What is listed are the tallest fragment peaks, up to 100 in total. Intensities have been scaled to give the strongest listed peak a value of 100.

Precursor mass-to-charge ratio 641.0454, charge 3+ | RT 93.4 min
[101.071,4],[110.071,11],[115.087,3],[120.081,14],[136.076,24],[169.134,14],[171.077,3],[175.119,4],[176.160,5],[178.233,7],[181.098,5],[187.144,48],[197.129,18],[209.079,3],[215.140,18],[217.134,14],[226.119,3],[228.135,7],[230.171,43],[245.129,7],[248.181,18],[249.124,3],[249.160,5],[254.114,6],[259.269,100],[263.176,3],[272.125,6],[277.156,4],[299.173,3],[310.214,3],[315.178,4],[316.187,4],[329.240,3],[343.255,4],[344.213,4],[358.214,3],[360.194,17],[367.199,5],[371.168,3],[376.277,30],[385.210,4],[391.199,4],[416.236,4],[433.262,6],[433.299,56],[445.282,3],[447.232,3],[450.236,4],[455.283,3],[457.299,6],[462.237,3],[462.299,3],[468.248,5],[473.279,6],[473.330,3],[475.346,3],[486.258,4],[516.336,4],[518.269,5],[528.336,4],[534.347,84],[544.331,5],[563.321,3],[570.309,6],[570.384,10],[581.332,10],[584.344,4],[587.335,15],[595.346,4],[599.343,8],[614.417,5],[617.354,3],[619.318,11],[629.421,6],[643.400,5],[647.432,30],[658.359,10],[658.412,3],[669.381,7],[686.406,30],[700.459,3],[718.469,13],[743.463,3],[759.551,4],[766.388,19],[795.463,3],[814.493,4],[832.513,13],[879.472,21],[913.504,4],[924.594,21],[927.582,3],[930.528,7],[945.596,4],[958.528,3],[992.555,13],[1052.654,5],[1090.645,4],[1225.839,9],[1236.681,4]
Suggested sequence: TLTSTLPVYLNALTGK[TMT6plex], secure
Mods: a TMT 6/10/11-plex tag on K16
Elemental formula: C85[13C]4H150N19[15N]O26
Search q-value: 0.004
Source protein: Protein translocase subunit SecA (secA, P28366)
Taxon: Bacillus subtilis
Measured neutral mass: 1920.114 Da
Order taken from the database: T1-L2, S4-L6, P7-Y9
Fragment matches: 376.277 is y1 +K[TMT6plex], 433.299 is y2 +G, 534.347 is y3 +T, 647.432 is y4 +L, 718.469 is y5 +A, 832.513 is y6 +N, 945.596 is y7 +L, 215.140 is b2 +TL, 316.187 is b3 +T, 617.354 is b6 +STL, 516.336 is y3-18, 629.421 is y4-18, 700.459 is y5-18, 927.582 is y7-18, 1090.645 is y8-18, 197.129 is b2-18, 385.210 is b4-18, 486.258 is b5-18, 599.343 is b6-18, 795.463 is b8-18, 958.528 is b9-18, 187.144 is a2, 299.173 is internal LNA, 310.214 is internal LPV, 360.194 is internal PVY, 391.199 is internal YLN, 462.237 is internal YLNA, 473.279 is internal LPVY, 658.359 is internal PVYLNA, 136.076 is imm. Y, 230.171 is whole tag

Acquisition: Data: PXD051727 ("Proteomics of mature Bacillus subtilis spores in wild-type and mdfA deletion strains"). Derived from Bacillus subtilis PY79. Sample conditions: strain: PY79; material: mature spores; extract: high pH reversed-phase peptide fraction; fraction: 7. Cleavage enzyme: trypsin. Instrument: Orbitrap Fusion.